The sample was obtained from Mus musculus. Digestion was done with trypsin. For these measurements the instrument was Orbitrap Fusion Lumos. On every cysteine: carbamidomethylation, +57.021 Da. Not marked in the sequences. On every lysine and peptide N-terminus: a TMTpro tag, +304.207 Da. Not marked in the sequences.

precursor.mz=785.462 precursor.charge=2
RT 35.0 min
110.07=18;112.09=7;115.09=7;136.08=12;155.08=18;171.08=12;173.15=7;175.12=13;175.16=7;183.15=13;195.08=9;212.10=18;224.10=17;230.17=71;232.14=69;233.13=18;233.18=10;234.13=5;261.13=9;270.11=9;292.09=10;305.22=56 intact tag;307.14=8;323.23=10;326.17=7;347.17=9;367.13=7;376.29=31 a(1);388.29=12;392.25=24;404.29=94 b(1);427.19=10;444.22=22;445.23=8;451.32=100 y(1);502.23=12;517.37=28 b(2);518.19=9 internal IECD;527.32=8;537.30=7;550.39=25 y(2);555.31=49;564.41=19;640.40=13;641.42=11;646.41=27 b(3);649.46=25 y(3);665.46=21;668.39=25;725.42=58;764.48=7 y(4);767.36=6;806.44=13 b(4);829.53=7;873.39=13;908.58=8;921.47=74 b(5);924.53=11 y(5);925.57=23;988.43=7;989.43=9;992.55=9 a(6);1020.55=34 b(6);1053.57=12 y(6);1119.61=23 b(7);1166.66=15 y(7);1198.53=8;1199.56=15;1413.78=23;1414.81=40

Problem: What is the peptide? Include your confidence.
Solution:
  VIECDVVK - 90%

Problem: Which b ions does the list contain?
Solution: b1, b2, b3, b4, b5, b6 and b7.

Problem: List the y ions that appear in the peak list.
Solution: y1, y2, y3, y4, y5, y6 and y7.

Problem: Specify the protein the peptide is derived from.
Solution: RNA-binding protein 14 (Rbm14, Q8C2Q3), residues 105 to 112; the same sequence is also encoded elsewhere (other genes: 2).